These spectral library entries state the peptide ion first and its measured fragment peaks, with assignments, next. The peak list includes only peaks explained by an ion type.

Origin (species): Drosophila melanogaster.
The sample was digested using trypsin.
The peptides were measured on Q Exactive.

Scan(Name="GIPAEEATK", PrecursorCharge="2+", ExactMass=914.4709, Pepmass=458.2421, ms2=[(130.0862,16,"y1-NH3"),(143.1180,97,"a2"),(147.1128,25,"y1"),(171.1134,16,"b2"),(248.1606,6,"y2"),(298.1392,10,"int PAE"),(319.1978,6,"y3"),(330.1284,6,"int AEE"),(373.1901,100,"y7 2+"),(427.1826,13,"int PAEE"),(498.2170,4,"int PAEEA"),(559.2719,6,"y5-H2O"),(577.2826,35,"y5"),(648.3187,61,"y6"),(745.3739,39,"y7")])
Match probability: 0.99

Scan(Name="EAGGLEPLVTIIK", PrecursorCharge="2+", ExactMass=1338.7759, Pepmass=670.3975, ms2=[(102.0554,5,"a1"),(129.1020,6,"y1-H2O"),(130.0861,3,"y1-NH3"),(143.1179,5,"int GL-CO"),(147.1126,6,"y1"),(171.1125,3,"int GL"),(173.0922,12,"a2"),(183.0760,11,"b2-H2O"),(183.1131,1,"int VT-H2O"),(183.1494,5,"int PL-CO"),(186.0874,1,"int AGG"),(187.1436,2,"int TI-CO"),(197.1294,1,"int TI-H2O"),(201.0866,6,"b2"),(201.1223,1,"int VT"),(211.1446,5,"int PL"),(215.1390,4,"int TI"),(227.1028,1,"int EP"),(228.1347,4,"int GGL"),(240.0973,5,"b3-H2O"),(243.1339,5,"int LE"),(260.1965,7,"y2"),(297.1188,26,"b4-H2O"),(299.1718,1,"int AGGL"),(310.2122,7,"int PLV"),(315.1311,4,"b4"),(357.1771,4,"int GGLE"),(373.2811,5,"y3"),(400.2194,7,"a5"),(410.2027,12,"b5-H2O"),(411.2591,5,"int PLVT"),(428.2132,4,"b5"),(474.3279,15,"y4"),(524.3469,10,"int PLVTI"),(539.2480,1,"b6-H2O"),(573.3960,5,"y5"),(637.4299,3,"int PLVTII"),(783.5327,100,"y7"),(894.5692,11,"y8-H2O"),(912.5745,26,"y8"),(1025.6506,3,"y9"),(1082.6893,2,"y10"),(1139.6917,6,"y11")])
Match probability: 0.99

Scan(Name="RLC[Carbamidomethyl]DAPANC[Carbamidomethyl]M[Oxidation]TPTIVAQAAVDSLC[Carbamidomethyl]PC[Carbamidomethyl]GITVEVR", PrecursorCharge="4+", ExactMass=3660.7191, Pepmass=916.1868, ms2=[(101.0716,2,"immonium Q"),(133.0434,7,"immonium C(cam)"),(171.1122,2,"int VA"),(175.1194,5,"y1"),(200.1021,3,"int AQ"),(201.1225,2,"int SL"),(242.1505,2,"int AAV"),(258.0893,3,"int C[Carbamidomethyl]P"),(271.1388,2,"int AQA"),(274.1870,4,"y2"),(283.1413,1,"int PAN"),(299.1729,2,"int VAQ"),(357.1744,2,"b6 2+"),(403.2300,6,"y3"),(502.2982,2,"y4"),(529.7313,2,"b9 2+"),(545.2509,6,"b4"),(603.3445,11,"y5"),(616.2874,19,"b5"),(653.7734,6,"b11 2+"),(716.4355,2,"y6"),(773.4520,4,"y7"),(784.3856,3,"b7"),(800.8534,2,"b14-NH3 2+"),(858.8961,5,"b15 2+"),(885.8925,2,"b16-NH3 2+"),(894.4285,2,"b16 2+"),(898.4171,10,"b8"),(933.4716,3,"y8"),(993.9556,5,"b18 2+"),(1030.5364,100,"y9"),(1169.5864,8,"y22-H2O 2+"),(1190.5654,44,"y10"),(1303.6531,2,"y11"),(1306.5447,2,"b11"),(1486.6200,4,"b13-H2O"),(1698.7576,5,"b15-H2O")])
Match probability: 0.99